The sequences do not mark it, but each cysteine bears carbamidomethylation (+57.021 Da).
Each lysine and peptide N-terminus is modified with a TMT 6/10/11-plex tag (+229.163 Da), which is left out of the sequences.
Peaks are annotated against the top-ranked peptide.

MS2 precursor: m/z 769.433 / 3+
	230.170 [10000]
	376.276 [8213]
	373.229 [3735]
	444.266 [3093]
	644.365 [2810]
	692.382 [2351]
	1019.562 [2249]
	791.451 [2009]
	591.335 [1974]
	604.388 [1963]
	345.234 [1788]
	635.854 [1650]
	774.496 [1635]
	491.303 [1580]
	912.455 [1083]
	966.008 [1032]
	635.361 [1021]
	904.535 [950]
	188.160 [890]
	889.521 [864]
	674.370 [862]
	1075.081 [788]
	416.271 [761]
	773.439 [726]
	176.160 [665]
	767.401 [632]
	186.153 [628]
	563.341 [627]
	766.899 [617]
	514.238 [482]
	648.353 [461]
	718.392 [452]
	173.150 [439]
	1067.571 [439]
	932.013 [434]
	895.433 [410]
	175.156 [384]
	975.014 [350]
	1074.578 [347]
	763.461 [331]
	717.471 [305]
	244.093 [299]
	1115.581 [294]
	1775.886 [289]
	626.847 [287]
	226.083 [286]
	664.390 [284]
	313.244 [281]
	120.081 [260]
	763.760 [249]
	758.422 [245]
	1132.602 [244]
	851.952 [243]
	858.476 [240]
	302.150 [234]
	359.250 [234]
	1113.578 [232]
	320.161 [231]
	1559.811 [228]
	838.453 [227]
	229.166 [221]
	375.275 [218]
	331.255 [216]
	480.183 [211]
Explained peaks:
* 230.170 = tag ion
* 376.276 = y1
* 373.229 = b1
* 444.266 = b2
* 644.365 = y9(2+)
* 692.382 = b4
* 1019.562 = b7
* 791.451 = b5
* 591.335 = b3
* 604.388 = y3
* 345.234 = a1
* 635.854 = y9-NH3(2+)
* 774.496 = y5
* 491.303 = y2
* 966.008 = b15(2+)
* 635.361 = y9-H2O(2+)
* 904.535 = b6
* 889.521 = y6
* 674.370 = b4-H2O
* 416.271 = a2
* 773.439 = b5-H2O
* 767.401 = b11(2+) 13C
* 563.341 = a3
* 766.899 = b11(2+)
* 514.238 = int DQNR
* 932.013 = y14(2+)
* 763.461 = a5
* 717.471 = y4
* 244.093 = int DQ
* 664.390 = a4
* 120.081 = imm F
* 763.760 = precursor-NH3(3+)
* 758.422 = y11(2+)
* 851.952 = b13(2+)
* 858.476 = y13(2+)
* 302.150 = int AFT-H2O
* 359.250 = y1-NH3
* 320.161 = int AFT
Sequence: E(+14.02)AFTVIDQNRDGIIDK (strong)
PTMs: methylation on E1 | Elemental formula: C96[13C]8H170N24[15N]2O32 | Explained intensity: 84% | Backbone bonds with an ion: 13 of 15 | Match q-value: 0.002 | Neutral mass: 2305.277 Da | Order not fixed by the main ion series: Q8-R10

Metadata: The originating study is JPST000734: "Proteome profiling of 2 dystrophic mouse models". Source species: Mus musculus. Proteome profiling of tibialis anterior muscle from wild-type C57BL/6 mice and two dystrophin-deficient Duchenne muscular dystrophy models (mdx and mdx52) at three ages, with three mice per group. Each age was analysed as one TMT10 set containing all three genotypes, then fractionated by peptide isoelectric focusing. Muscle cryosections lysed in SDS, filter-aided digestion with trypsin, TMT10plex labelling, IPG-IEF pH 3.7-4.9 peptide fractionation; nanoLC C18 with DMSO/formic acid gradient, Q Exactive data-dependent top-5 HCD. Conditions of this sample: strain: C57BL/6 background; material: tibialis anterior muscle; health: mixed: healthy and Duchenne muscular dystrophy models; time: 16 weeks of age; multiplexed genotypes: wild type, mdx, mdx52 (3 mice each); fraction: IEF fraction 46. The sample was digested using trypsin. Spectra were acquired by HCD fragmentation; the instrument was Q Exactive.